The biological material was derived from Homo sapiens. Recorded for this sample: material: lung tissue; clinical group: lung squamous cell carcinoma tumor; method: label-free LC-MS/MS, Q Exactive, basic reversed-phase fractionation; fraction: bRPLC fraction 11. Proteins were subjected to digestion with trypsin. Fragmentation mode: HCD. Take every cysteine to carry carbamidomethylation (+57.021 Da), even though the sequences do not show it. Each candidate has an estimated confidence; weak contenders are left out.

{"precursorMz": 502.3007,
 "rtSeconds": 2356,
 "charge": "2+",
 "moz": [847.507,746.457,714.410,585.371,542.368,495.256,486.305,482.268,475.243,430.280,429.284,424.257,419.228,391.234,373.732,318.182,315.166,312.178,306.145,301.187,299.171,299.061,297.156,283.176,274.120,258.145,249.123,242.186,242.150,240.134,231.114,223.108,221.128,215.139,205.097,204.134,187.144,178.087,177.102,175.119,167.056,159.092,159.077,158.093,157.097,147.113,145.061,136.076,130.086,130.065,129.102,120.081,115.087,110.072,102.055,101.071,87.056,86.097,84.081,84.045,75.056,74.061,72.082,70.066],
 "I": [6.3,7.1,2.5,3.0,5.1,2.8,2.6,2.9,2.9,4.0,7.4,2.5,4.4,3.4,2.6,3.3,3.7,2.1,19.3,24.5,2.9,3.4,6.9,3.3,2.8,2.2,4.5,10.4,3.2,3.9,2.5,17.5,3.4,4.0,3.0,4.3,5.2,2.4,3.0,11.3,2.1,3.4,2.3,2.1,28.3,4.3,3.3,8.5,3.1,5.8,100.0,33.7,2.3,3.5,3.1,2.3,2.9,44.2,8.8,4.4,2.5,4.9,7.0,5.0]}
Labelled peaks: imm(P) 70.066 | imm(T) 74.061 | imm(K-NH3) 84.081 | imm(L/I) 86.097 | imm(F) 120.081 | a1 129.102 | y1-NH3 130.086 | y1 147.113 | b1 157.097 | internal TG 159.077 | internal GF-CO 177.102 | y2 204.134 | internal GF 205.097 | b2-H2O 240.134 | internal LK 242.186 | b2 258.145 | y3-H2O 283.176 | b3-H2O 297.156 | y3 301.187 | internal TGF 306.145 | b3 315.166 | internal GFL 318.182 | y7++ 373.732 | internal TGFL 419.228 | y8++ 424.257 | y4 429.284 | internal FLKP 486.305 | y5 542.368 | y7 746.457 | y8 847.507
Rank 1: [Carbamyl]-ITGFLKPGK
Certainty: confident
Next best: none
Mods: carbamylation on the N-terminus | Bond coverage: 8 of 8 | Protein: Lipopolysaccharide-binding protein (LBP, P18428) | Protein positions: 398-406 | Taxon: Homo sapiens | Residues the ladder does not order: none